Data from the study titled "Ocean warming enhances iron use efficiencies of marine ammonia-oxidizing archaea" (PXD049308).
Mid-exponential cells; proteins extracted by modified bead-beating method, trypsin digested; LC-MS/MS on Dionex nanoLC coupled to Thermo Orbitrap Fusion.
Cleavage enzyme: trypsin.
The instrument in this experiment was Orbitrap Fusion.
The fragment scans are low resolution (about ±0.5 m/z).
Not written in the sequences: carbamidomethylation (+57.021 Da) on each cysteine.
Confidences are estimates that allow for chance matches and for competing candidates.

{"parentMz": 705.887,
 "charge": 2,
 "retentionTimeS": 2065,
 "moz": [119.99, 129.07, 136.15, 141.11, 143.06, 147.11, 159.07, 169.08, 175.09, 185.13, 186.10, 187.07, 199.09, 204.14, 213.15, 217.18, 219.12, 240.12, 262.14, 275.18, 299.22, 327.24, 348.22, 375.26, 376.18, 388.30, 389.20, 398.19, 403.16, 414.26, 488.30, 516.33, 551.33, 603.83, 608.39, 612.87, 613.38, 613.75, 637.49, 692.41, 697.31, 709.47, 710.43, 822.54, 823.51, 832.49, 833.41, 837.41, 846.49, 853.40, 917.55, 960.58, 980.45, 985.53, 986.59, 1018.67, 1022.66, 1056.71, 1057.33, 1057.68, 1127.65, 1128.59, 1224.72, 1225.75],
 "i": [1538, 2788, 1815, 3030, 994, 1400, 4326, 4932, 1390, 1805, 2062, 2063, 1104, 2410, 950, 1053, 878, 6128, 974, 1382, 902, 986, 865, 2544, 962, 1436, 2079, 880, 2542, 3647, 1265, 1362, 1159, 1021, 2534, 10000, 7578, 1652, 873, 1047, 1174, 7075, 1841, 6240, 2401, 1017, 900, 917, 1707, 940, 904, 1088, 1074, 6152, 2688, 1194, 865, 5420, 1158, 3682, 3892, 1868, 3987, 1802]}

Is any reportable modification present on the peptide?
No, nothing to report.

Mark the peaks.
136.15 -> imm(Y); 147.11 -> y1; 159.07 -> a2; 169.08 -> b2-H2O; 186.10 -> y2-H2O; 187.07 -> b2; 204.14 -> y2; 275.18 -> y3; 327.24 -> a4; 388.30 -> y4; 398.19 -> a5; 551.33 -> y5; 608.39 -> y6; 612.87 -> y12^2+; 692.41 -> y7-NH3; 709.47 -> y7; 710.43 -> y7 iso1; 822.54 -> y8; 823.51 -> y8 iso1; 832.49 -> a9; 985.53 -> y9; 986.59 -> y9 iso1; 1056.71 -> y10; 1127.65 -> y11; 1128.59 -> y11 iso1; 1224.72 -> y12; 1225.75 -> y12 iso1

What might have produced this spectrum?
{"SVPAAYLTGYLAGK": "99%"}